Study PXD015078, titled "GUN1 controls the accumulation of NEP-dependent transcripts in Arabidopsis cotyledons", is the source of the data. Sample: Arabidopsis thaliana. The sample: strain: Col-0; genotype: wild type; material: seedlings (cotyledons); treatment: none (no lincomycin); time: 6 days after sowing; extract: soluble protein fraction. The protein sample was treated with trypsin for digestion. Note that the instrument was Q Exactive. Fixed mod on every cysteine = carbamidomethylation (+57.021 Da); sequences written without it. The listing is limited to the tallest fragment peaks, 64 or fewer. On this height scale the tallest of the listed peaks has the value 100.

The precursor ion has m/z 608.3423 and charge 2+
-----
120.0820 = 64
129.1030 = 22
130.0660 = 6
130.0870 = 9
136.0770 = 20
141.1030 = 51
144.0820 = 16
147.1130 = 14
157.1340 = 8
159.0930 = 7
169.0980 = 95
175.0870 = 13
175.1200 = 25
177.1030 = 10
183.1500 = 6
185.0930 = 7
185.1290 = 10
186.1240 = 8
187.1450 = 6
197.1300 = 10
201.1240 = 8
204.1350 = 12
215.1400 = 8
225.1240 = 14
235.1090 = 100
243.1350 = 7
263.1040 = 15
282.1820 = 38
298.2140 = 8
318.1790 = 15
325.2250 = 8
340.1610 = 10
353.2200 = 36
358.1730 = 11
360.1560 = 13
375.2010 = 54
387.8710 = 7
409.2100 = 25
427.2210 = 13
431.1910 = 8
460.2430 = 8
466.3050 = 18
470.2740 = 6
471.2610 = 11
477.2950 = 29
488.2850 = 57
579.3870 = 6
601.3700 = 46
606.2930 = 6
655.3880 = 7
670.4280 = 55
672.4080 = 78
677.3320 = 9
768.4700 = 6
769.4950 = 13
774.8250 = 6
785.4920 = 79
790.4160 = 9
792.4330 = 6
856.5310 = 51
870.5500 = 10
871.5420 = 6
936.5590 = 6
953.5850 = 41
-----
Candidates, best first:
#1 DFPALAILGNGK (0.99)
PTMs: none
Intensity explained: 74%
Bonds covered: 10 of 11
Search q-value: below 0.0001
Observed mass: 1214.670 Da
Assignments: Imm-F (120.0820) | y1-H2O (129.1030) | y1-NH3 (130.0870) | internal PA-CO (141.1030) | y1 (147.1130) | internal AL-CO (157.1340) | internal PA (169.0980) | internal AL (185.1290) | y2-H2O (186.1240) | y2 (204.1350) | a2 (235.1090) | b2 (263.1040) | internal PAL (282.1820) | internal LAI (298.2140) | y3 (318.1790) | internal PALA (353.2200) | y4-NH3 (358.1730) | b3 (360.1560) | y4 (375.2010) | b4 (431.1910) | internal PALAI (466.3050) | y5-NH3 (471.2610) | y10++ (477.2950) | y5 (488.2850) | internal PALAIL (579.3870) | y6 (601.3700) | y7 (672.4080) | y8-NH3 (768.4700) | y8 (785.4920) | y9 (856.5310) | y10-NH3 (936.5590) | y10 (953.5850)